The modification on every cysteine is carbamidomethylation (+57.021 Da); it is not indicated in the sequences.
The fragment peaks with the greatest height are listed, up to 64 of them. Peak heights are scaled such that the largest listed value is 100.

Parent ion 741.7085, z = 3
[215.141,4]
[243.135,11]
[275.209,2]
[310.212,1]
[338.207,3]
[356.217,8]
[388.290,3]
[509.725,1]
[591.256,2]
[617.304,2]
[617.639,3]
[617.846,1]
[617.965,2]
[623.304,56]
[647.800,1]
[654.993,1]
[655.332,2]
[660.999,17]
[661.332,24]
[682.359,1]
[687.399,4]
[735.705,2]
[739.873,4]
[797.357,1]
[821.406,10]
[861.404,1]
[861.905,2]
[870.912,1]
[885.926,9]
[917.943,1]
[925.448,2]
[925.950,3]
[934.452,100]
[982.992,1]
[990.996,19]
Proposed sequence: EILPEYDEERVYPSDIKK, 0.99
Chemical formula: C100H155N23O34 | Calculated mass: 2222.1107 Da | Intensity explained: 92% | Backbone bonds with an ion: 10 of 17 | Measured neutral mass: 2222.104 Da | Order not shown by the fragments: E1-I2, E9-Y12, P13-D15
What each peak is:
  275.209 y2
  388.290 y3
  687.399 y6
  617.846 y10++
  682.359 y11++
  739.873 y12++
  821.406 y13++
  885.926 y14++
  934.452 y15++
  623.304 y15+++
  990.996 y16++
  660.999 y16+++
  243.135 b2
  356.217 b3
  925.448 y15-H2O++
  925.950 y15-NH3++
  338.207 b3-H2O
  215.141 a2
  735.705 prec-H2O+++
  661.332 y16+++ isotope

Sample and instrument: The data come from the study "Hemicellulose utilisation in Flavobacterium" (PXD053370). The sample comes from Flavobacterium sp. F52. Recorded for this sample: material: whole cells; medium: minimal A medium with glucose. The digestion used trypsin. Instrument of acquisition: Orbitrap Fusion.